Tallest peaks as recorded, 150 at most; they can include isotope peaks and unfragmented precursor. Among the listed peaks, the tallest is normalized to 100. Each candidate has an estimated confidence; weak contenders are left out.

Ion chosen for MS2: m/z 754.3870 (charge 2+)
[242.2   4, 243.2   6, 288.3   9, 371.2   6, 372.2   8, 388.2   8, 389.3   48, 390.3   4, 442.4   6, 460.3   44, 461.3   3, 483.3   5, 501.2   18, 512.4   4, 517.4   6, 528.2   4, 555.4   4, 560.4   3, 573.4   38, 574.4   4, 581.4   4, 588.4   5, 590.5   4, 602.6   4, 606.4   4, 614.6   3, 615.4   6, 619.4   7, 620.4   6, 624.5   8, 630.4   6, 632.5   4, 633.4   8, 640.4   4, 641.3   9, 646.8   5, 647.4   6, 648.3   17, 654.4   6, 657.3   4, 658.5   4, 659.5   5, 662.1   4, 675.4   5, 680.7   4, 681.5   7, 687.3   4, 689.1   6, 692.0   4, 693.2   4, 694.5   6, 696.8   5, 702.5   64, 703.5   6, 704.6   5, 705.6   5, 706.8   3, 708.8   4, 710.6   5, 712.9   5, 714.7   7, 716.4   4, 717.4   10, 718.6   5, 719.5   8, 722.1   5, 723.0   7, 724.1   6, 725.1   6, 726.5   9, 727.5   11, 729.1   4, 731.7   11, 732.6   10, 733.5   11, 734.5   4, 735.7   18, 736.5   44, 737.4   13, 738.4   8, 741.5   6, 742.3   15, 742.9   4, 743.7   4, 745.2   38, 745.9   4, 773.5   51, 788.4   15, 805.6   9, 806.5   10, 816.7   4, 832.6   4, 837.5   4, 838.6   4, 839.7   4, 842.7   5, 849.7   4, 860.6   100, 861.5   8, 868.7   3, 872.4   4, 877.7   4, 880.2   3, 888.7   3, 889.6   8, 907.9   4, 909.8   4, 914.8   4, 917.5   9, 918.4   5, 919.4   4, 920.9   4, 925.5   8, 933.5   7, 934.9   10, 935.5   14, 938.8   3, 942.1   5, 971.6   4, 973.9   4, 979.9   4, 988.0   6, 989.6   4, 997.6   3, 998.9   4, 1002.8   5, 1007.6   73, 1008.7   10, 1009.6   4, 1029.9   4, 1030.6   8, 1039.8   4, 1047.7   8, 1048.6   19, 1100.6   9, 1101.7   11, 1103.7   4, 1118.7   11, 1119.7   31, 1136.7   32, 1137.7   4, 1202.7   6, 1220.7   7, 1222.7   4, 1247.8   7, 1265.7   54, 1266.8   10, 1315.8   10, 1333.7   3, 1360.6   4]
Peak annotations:
243.2 → b2
288.3 → y2
372.2 → b3
389.3 → y3
390.3 → y3 isotope
442.4 → y4-18
460.3 → y4
461.3 → y4 isotope
483.3 → b4-18
501.2 → b4
555.4 → y5-18
573.4 → y5
574.4 → y5 isotope
624.5 → y11-18^2+
630.4 → b5-18
633.4 → y11^2+
648.3 → b5
702.5 → y6
703.5 → y6 isotope
717.4 → b6-18
745.2 → p-18^2+
773.5 → y7
788.4 → b7-18
806.5 → b7
860.6 → y8
861.5 → y8 isotope
917.5 → b8-18
935.5 → b8
989.6 → y9-18
1007.6 → y9
1008.7 → y9 isotope
1030.6 → b9-18
1048.6 → b9
1101.7 → b10-18
1118.7 → y10-18
1119.7 → b10
1136.7 → y10
1137.7 → y10 isotope
1202.7 → b11-18
1220.7 → b11
1265.7 → y11
1266.8 → y11 isotope
1315.8 → b12-18
1333.7 → b12
Candidate: LQ(deam)EEFSAELATLR
Estimated probability: 0.95
Alternative assignments: none
Formula: C66H106N16O24
Monoisotopic mass: 1506.7566 Da
Precursor mass error: +1.9 ppm
Matched intensity: 58%
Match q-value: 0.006
Observed mass: 1506.759 Da
Order not shown by the fragments: L1-Q2

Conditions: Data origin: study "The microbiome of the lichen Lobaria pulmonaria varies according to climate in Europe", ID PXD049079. The proteins were cleaved with trypsin. Instrument: LTQ Orbitrap Elite (fragmentation by CID). The fragment scans are low resolution (about ±0.5 m/z).